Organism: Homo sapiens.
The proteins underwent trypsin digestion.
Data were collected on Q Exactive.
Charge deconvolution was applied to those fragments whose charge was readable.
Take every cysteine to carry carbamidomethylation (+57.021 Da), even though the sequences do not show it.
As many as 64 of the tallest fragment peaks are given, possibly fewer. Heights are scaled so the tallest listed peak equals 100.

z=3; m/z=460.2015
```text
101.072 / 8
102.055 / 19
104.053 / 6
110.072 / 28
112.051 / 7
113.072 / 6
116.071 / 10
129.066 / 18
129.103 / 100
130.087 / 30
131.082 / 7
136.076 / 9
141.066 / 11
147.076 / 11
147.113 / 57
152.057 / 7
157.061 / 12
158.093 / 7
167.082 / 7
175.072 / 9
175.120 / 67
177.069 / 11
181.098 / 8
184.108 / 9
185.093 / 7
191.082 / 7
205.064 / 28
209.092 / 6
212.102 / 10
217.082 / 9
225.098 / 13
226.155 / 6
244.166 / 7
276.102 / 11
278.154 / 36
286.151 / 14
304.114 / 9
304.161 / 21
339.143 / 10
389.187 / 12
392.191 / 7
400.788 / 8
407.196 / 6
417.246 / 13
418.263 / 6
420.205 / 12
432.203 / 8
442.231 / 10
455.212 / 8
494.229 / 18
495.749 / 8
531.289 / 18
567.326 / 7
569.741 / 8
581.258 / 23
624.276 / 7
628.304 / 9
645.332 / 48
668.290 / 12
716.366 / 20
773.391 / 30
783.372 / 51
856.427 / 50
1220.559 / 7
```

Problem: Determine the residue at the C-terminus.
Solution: Residue: lysine (K).

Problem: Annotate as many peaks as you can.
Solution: y1+ +K = 147.113 | y2+ +M = 278.154 | y3+ +E = 407.196 | y4+ +S = 494.229 | y5+ +S = 581.258 | y6+ +S = 668.290 | b3+ +NSH = 339.143 | b6+ +LDG = 624.276 | y1-H2O+ = 129.103 | y1-NH3+ = 130.087 | y3-H2O+ = 389.187 | int. SSE = 304.114 | immonium E = 102.055 | immonium M = 104.053 | immonium H = 110.072

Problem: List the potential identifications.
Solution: NSHLDGSSSSEMK
Confidence: secure, 99%

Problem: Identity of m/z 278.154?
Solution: The peak at m/z 278.154 is the ion y2+, which here means the last 2 residues (MK), charge 1+.

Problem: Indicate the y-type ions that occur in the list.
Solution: y1, y2, y3, y4, y5 and y6.